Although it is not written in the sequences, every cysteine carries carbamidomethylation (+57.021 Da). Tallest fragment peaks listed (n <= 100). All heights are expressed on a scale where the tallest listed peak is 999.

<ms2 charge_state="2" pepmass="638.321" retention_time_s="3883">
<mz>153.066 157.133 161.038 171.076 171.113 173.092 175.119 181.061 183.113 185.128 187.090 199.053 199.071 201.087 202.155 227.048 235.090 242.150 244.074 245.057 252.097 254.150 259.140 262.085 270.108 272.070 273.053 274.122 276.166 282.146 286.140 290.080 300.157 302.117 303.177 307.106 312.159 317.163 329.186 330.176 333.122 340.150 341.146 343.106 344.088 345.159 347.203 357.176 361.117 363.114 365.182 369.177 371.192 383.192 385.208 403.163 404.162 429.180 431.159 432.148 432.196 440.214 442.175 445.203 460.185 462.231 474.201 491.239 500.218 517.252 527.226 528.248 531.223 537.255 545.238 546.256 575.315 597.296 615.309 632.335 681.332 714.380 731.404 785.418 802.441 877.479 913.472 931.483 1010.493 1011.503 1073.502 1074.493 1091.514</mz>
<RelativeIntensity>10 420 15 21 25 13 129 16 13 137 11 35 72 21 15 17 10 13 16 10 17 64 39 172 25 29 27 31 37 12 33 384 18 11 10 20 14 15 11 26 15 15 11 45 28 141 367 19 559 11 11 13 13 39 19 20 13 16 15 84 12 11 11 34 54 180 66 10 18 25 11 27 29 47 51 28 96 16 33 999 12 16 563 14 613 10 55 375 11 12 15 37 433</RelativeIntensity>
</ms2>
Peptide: AICEAVGIDATR [0.99]
Elemental formula: C52H90N16O19S | Monoisotopic mass: 1274.6289 Da | Intensity explained: 87% | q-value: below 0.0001 | From protein: Small ribosomal subunit protein uS13 (rpsM, Q5LW34) | Residues: 32-43 | Taxon: Ruegeria pomeroyi | Precursor neutral mass: 1274.627 Da | Order not fixed by the main ion series: A1-I2
Ions assigned:
157.133  a_2
171.113  internal-AV
173.092  internal-AT
175.119  y_1
185.128  b_2
201.087  internal-EA
259.140  y_2-NH3
262.085  internal-CE-CO
272.070  internal-CE-H2O
274.122  internal-IC
276.166  y_2
282.146  internal-EAV-H2O
286.140  internal-GID
290.080  internal-CE
300.157  internal-EAV
317.163  a_3
330.176  y_3-NH3
343.106  internal-CEA-H2O
345.159  b_3
347.203  y_3
357.176  internal-EAVG
361.117  internal-CEA
385.208  internal-VGID
403.163  internal-ICE
445.203  y_4-NH3
460.185  internal-CEAV
462.231  y_4
474.201  b_4
527.226  b_5-H2O
537.255  y_10-H2O²⁺
545.238  b_5
546.256  y_10²⁺
575.315  y_5
615.309  y_6-NH3
632.335  y_6
714.380  y_7-NH3
731.404  y_7
785.418  y_8-NH3
802.441  y_8
913.472  y_9-H2O
931.483  y_9
1073.502  y_10-H2O
1074.493  y_10-NH3
1091.514  y_10

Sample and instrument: The study covers Alteromonas macleodii and Ruegeria pomeroyi DSS-3. Conditions of this sample: strain: DSS-3; material: cells; medium: acetate. Digested with trypsin. Source instrument: Orbitrap Fusion.